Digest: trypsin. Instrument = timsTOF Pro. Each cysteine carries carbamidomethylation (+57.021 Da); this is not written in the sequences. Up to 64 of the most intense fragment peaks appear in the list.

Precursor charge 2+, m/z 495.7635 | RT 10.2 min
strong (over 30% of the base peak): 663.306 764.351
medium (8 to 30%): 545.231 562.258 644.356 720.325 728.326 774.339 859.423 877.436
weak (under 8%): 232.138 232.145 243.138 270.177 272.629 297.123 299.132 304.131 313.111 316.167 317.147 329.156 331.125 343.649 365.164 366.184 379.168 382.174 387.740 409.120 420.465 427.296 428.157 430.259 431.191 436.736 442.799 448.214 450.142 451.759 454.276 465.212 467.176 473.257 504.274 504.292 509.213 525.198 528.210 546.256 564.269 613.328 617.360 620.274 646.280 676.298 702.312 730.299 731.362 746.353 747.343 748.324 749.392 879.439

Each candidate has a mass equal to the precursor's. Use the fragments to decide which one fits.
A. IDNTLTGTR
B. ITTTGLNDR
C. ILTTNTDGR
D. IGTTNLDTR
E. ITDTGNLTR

C fits best. Matched b and y ions stand at 1 for A, 1 for B, 7 for C, 2 for D and 1 for E.

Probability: 99%
Assignments: y2 at 232.138 | y4 at 448.214 | y5 at 562.258 | y6 at 663.306 | y7 at 764.351 | y8 at 877.436 | b6 at 644.356 | y3-H2O at 329.156 | y4-NH3 at 431.191 | y5-NH3 at 545.231 | y5-H2O 2+ at 272.629 | y6-NH3 at 646.280 | y7-H2O at 746.353 | y8-H2O at 859.423 | internal TTN-H2O at 299.132 | internal NTD-H2O at 313.111 | internal TTN at 317.147 | internal NTD at 331.125